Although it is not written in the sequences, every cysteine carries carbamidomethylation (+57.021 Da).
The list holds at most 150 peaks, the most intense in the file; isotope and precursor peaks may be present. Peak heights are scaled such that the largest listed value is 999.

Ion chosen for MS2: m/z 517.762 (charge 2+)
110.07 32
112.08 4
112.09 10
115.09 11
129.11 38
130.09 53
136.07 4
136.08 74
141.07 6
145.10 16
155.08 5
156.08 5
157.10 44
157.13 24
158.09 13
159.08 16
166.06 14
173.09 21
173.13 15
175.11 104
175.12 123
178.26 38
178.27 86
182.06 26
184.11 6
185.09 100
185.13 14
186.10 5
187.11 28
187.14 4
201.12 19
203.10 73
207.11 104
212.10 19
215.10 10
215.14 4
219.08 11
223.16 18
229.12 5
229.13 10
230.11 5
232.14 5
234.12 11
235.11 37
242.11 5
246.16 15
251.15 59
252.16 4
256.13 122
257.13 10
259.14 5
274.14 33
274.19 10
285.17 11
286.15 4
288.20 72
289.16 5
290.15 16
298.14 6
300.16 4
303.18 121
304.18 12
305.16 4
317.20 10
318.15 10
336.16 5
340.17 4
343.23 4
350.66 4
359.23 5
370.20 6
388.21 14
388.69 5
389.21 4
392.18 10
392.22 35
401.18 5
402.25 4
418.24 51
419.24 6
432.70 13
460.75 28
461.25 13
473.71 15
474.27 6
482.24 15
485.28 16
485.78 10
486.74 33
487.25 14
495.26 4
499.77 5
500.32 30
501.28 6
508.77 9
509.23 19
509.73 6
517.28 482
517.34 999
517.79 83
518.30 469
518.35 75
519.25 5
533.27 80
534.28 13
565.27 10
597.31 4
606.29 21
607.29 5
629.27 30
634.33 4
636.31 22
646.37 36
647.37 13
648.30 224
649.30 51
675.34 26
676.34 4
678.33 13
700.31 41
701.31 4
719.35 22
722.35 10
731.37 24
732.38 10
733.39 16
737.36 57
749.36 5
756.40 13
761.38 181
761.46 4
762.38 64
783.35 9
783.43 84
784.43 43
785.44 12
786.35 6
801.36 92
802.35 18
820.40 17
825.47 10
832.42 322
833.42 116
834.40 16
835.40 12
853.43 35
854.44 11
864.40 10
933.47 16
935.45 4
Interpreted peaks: 832.42 = y8 | 648.30 = y6 | 761.38 = y7 | 175.12 = y1 | 256.13 = b3-H2O | 833.42 = y8 iso1 | 175.11 = a2 | 185.09 = b2-H2O | 533.27 = y5 | 203.10 = b2 | 762.38 = y7 iso1 | 649.30 = y6 iso1 | 418.24 = y4 | 700.31 = b7-H2O | 274.14 = b3 | 157.13 = int(AL-CO) | 173.09 = int(TA) | 201.12 = int(LD-CO) | 145.10 = int(TA-CO) | 933.47 = y9 | 246.16 = y2 | 185.13 = int(AL) | 534.28 = y5 iso1 | 158.09 = y1-NH3 | 317.20 = y3 | 257.13 = b3-H2O iso1 | 112.09 = immonium R-NH3 | 229.13 = y2-NH3 | 419.24 = y4 iso1 | 186.10 = b2-H2O iso1 | 229.12 = int(LD) | 155.08 = int(TA-H2O) | 300.16 = int(ALD)
Best candidate: TTALDDTAAR (confident, 99%)
Molecular formula: C41H71N13O18
Explained intensity: 31%
Bonds covered: 9 of 9
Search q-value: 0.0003
Species: Rhizobium etli
Residues whose order the peaks leave open: none

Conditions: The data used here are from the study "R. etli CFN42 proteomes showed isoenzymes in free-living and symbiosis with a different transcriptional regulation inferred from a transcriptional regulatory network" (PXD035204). Organism of origin: Rhizobium etli CFN 42. Sample conditions: strain: CFN42; material: bacteroids from root nodules; setting: symbiosis with Phaseolus vulgaris; time: 18 days post-inoculation. Protein cleavage by trypsin. Instrument: LTQ; fragmentation: HCD.